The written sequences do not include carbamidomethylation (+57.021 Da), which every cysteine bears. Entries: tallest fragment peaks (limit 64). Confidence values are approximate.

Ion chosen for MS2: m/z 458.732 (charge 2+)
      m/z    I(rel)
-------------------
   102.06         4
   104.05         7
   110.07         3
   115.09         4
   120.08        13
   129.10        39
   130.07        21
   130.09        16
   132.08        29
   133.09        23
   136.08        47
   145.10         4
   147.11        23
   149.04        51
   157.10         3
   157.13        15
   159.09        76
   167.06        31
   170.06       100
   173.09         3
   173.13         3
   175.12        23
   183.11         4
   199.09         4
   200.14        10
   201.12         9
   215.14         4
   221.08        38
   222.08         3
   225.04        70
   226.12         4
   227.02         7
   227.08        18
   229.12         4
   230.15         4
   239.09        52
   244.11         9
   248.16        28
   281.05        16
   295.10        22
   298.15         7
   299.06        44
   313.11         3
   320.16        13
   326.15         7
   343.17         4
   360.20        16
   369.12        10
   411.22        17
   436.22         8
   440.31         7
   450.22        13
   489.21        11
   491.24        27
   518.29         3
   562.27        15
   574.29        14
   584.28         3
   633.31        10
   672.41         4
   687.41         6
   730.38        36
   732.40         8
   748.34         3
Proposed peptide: WGVYYTK (high)
Elemental formula: C46H61N9O11
Theoretical neutral mass: 915.4491 Da
Matched intensity: 30%
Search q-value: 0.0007
Measured neutral mass: 915.449 Da
Fragment matches: 159.09 W immonium, 136.08 Y immonium, 129.10 y1-H2O+, 730.38 y6+, 248.16 y2+, 147.11 y1+, 411.22 y3+, 130.09 y1-NH3+, 574.29 y4+, 320.16 internal GVY, 450.22 prec-NH3++, 244.11 b2+, 230.15 y2-H2O+, 343.17 b3+

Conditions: Proteins were subjected to digestion with trypsin. Data were collected with HCD fragmentation on Q Exactive HF.